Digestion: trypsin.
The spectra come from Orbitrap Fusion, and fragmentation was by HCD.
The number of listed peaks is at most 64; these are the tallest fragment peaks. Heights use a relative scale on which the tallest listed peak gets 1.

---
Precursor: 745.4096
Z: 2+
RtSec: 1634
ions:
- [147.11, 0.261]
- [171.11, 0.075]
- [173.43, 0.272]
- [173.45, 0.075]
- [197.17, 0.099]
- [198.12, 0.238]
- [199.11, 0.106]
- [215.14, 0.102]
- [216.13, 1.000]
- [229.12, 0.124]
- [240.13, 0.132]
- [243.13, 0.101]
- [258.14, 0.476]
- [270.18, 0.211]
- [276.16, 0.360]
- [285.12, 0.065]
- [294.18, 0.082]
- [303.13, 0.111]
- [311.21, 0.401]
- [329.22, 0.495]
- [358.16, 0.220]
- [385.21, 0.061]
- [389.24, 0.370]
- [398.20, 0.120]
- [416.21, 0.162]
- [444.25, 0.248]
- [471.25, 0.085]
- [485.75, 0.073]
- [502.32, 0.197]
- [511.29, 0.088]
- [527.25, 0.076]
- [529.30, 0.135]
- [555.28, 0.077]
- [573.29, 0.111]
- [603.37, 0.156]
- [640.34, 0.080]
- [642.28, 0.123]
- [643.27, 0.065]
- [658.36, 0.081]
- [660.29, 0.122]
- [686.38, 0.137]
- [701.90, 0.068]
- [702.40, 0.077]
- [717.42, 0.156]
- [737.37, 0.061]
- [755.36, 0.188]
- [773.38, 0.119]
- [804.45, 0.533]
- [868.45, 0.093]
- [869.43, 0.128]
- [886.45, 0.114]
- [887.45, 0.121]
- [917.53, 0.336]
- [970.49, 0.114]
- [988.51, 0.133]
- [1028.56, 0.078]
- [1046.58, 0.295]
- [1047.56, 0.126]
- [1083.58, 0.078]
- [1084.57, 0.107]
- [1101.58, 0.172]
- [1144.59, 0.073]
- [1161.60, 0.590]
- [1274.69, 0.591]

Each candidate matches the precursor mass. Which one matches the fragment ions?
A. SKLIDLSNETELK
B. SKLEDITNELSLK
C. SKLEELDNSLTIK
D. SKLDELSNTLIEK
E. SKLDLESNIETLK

Best fit: D
A count of matched b and y ions gives 8 for A, 10 for B, 6 for C, 20 for D and 13 for E.

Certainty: high
What each peak is: 147.11 is y1 | 198.12 is b2-H2O | 199.11 is b2-NH3 | 215.14 is internal-TL | 216.13 is b2 | 229.12 is internal-LD | 243.13 is internal-EL | 258.14 is y2-H2O | 276.16 is y2 | 285.12 is internal-SNT-H2O | 303.13 is internal-SNT | 311.21 is b3-H2O | 329.22 is b3 | 358.16 is internal-LDE | 389.24 is y3 | 416.21 is internal-LSNT | 444.25 is b4 | 471.25 is internal-LDEL | 485.75 is b9-H2O++ | 502.32 is y4 | 555.28 is b5-H2O | 573.29 is b5 | 603.37 is y5 | 686.38 is b6 | 701.90 is y12++ | 702.40 is y12++ isotope | 717.42 is y6 | 804.45 is y7 | 869.43 is b8-H2O | 887.45 is b8 | 917.53 is y8 | 970.49 is b9-H2O | 988.51 is b9 | 1028.56 is y9-H2O | 1046.58 is y9 | 1083.58 is b10-H2O | 1084.57 is b10-NH3 | 1101.58 is b10 | 1144.59 is y10-NH3 | 1161.60 is y10 | 1274.69 is y11